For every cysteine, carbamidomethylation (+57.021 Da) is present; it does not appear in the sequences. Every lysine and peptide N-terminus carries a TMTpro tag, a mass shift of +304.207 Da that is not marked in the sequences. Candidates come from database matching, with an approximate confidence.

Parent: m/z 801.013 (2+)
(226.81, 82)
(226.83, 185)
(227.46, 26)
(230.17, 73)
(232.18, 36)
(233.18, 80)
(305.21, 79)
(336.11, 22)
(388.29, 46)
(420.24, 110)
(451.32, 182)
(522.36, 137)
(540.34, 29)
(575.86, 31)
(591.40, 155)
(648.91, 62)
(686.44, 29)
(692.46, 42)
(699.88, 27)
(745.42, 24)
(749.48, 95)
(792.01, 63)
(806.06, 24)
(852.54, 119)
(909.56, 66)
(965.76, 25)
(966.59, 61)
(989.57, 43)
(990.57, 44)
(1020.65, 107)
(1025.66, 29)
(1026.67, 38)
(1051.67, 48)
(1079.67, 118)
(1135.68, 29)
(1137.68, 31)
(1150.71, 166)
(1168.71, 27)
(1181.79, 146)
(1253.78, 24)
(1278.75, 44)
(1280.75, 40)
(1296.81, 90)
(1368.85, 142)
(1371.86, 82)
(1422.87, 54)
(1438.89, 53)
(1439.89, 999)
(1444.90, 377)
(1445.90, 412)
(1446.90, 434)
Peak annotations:
- 451.32: y1
- 522.36: y2
- 692.46: y4
- 749.48: y5
- 1181.79: y6
- 591.40: y6^2
- 420.24: b1
- 852.54: b2
- 909.56: b3
- 966.59: b4
- 1079.67: b5
- 540.34: b5^2
- 1150.71: b6
- 575.86: b6^2
- 1051.67: a5
- 792.01: precursor-H2O^2
- 305.21: tag ion
Assignment: DKGGIAK
Match confidence: 99%
Next best: none close
Modifications: only the fixed ones
Elemental formula: C53[13C]21H128N12[15N]6O19
Monoisotopic mass: 1600.0130 Da
Matched intensity: 30%
Bond coverage: 6 of 6
Protein match: Protease HtpX homolog (htpX, Q6MNG9)
Location: 272-278
Taxon: Bdellovibrio bacteriovorus
Stretches of unproven order: none

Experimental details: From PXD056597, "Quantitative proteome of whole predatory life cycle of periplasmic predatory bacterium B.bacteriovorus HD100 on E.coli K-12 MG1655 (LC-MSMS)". The sample was prepared from Bdellovibrio bacteriovorus HD100. Sample details: strain: HD100 and K-12 MG1655; material: cell pellet; genotype: wild type; medium: Ca/HEPES buffer. Protease for the digest: trypsin. Run on Orbitrap Fusion Lumos.